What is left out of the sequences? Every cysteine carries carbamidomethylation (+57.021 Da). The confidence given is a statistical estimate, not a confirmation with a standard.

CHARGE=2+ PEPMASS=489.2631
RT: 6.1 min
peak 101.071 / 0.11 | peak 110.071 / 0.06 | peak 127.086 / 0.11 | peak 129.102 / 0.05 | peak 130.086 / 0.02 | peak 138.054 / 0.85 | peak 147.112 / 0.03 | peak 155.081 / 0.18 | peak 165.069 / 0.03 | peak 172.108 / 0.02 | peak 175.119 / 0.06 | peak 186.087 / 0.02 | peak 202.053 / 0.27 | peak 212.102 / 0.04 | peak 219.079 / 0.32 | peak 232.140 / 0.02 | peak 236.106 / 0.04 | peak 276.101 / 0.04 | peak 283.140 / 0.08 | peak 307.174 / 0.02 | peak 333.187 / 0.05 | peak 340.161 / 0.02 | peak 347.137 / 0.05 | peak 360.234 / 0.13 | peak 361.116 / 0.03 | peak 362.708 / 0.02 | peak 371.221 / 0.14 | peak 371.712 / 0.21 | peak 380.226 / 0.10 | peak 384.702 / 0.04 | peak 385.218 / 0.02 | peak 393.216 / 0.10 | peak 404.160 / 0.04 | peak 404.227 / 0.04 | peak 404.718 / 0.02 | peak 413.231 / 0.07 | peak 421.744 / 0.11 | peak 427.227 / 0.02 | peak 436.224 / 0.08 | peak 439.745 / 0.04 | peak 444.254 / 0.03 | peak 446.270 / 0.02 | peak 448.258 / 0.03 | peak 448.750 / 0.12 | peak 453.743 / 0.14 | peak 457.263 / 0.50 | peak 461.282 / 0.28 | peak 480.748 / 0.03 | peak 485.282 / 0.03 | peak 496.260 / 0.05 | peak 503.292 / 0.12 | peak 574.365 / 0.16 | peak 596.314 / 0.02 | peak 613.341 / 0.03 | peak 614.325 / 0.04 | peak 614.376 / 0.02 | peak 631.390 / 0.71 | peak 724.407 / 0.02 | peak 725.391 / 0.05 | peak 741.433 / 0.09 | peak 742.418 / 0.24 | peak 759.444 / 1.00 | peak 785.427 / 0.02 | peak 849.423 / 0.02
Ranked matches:
1. AM[Oxidation]QGLTGRK (almost certain)
Chemical formula: C39H72N14O13S | Theoretical neutral mass: 976.5124 Da | Mass error: -0.8 ppm | Bonds covered: 7 of 8 | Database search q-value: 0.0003 | Protein match: Splicing factor U2AF 65 kDa subunit (U2AF2, P26368) | Location: 445-453 | Organism: Homo sapiens | Precursor neutral mass: 976.512 Da
Fragment ions: y1 at 147.112 | y3 at 360.234 | y4 at 461.282 | y5 at 574.365 | y6 at 631.390 | y7 at 759.444 | y7++ at 380.226 | y8++ at 453.743 | b2 at 219.079 | b3 at 347.137 | b4 at 404.160 | y1-H2O at 129.102 | y1-NH3 at 130.086 | y4-NH3 at 444.254 | y7-H2O at 741.433 | y7-NH3 at 742.418 | y7-H2O++ at 371.221 | y7-NH3++ at 371.712 | y8-CH4SO++ at 421.744 | b2-CH4SO at 155.081 | b3-CH4SO at 283.140 | b4-CH4SO at 340.161 | p-CH4SO++ at 457.263 | p-NH3++ at 480.748 | int QG at 186.087 | int M[Oxidation]Q at 276.101 | imm Q at 101.071

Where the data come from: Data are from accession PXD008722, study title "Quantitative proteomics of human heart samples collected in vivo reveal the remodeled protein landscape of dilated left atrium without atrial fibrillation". Biological source: Homo sapiens. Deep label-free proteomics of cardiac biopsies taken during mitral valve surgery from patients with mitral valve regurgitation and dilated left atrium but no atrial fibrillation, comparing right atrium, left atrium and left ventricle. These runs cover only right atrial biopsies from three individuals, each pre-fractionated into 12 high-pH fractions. Sample conditions: material: right atrium biopsy; clinical group: mitral valve regurgitation; fraction: 12. Proteins were proteolysed with trypsin. The spectra come from Q Exactive, and fragmentation was by HCD.